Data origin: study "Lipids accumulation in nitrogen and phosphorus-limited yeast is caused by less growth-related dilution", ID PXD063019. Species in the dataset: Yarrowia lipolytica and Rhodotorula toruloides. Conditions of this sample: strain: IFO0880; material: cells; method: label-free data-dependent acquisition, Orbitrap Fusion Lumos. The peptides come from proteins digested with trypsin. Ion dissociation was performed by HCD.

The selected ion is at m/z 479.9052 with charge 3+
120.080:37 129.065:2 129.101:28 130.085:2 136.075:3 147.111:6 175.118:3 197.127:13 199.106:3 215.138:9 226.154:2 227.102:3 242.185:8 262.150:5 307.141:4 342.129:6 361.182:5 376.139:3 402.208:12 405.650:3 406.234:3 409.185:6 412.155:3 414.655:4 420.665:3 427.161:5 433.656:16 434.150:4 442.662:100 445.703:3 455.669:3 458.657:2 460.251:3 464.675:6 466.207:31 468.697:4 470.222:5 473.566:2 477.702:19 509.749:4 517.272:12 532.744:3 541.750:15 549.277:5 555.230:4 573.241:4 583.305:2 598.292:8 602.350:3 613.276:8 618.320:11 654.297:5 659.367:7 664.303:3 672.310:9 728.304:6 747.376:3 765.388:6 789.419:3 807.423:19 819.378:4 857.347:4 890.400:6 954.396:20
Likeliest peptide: EILKPEDFGM[+15.9949]SR (99%)
PTMs: oxidation on M10
Chemical formula: C62H100N16O21S
Calculated monoisotopic mass: 1436.6970 Da
Precursor mass error: -2.2 ppm
Fragment assignments: [(120.08, "imm F"), (175.12, "y1"), (215.14, "a2"), (262.15, "y2"), (307.14, "y5(2+)"), (342.13, "PED internal"), (402.21, "y4-CH4SO"), (409.19, "y3"), (420.67, "y7-NH3(2+)"), (445.70, "y8-CH4SO(2+)"), (466.21, "y4"), (468.70, "y8-H2O(2+)"), (470.22, "KPED internal"), (477.70, "y8(2+)"), (509.75, "y9-CH4SO(2+)"), (532.74, "y9-H2O(2+)"), (541.75, "y9(2+)"), (549.28, "y5-CH4SO"), (598.29, "y10(2+)"), (613.28, "y5"), (664.30, "y6-CH4SO"), (728.30, "y6"), (807.42, "b7-H2O"), (857.35, "y7"), (890.40, "y8-CH4SO"), (954.40, "y8")]